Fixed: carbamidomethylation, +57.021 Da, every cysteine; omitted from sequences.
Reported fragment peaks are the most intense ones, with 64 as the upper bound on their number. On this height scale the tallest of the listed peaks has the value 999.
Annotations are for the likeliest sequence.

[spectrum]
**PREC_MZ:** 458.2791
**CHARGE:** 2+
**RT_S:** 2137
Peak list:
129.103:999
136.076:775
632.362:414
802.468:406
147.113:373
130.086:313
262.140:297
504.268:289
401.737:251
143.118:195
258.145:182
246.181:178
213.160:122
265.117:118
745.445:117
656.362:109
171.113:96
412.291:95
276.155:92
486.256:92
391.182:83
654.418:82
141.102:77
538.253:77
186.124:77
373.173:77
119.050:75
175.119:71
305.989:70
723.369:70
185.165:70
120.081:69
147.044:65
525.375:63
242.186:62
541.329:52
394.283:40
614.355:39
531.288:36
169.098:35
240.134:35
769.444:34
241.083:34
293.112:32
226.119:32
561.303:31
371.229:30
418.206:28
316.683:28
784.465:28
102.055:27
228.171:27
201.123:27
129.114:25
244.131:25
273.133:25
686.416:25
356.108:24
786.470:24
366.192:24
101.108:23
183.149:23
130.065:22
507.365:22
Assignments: y1 +K (147.113); y2 +D (262.140); y3 +E (391.182); y4 +L (504.268); y5 +K (632.362); y5^2 (316.683); y6 +I (745.445); y7 +G (802.468); y7^2 (401.737); b2 +LG (171.113); b4 +IK (412.291); b5 +L (525.375); b6 +E (654.418); b7 +D (769.444); y1-H2O (129.103); y1-NH3 (130.086); y2-H2O (244.131); y3-H2O (373.173); y4-H2O (486.256); y5-H2O (614.355); b4-H2O (394.283); b5-H2O (507.365); a2 (143.118); internal IK (242.186); internal KLE (371.229); imm. K (101.108); imm. E (102.055)
First choice: LGIKLEDK
Estimated confidence: 0.99
Explained intensity: 61%; Bonds covered: 7 of 7; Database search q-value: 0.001; Protein match: Protein-arginine kinase (mcsB, Q18CB0); Position in protein: 243-250; Taxon: Clostridioides difficile; Neutral mass: 914.544 Da

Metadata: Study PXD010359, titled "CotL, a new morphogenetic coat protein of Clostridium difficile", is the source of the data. Biological source: Clostridioides difficile 630. Conditions of this sample: strain: 630; material: spores; extract: total spore proteins, urea 8 M. Proteolytic enzyme: trypsin. Instrument and fragmentation method: Q Exactive HF, HCD.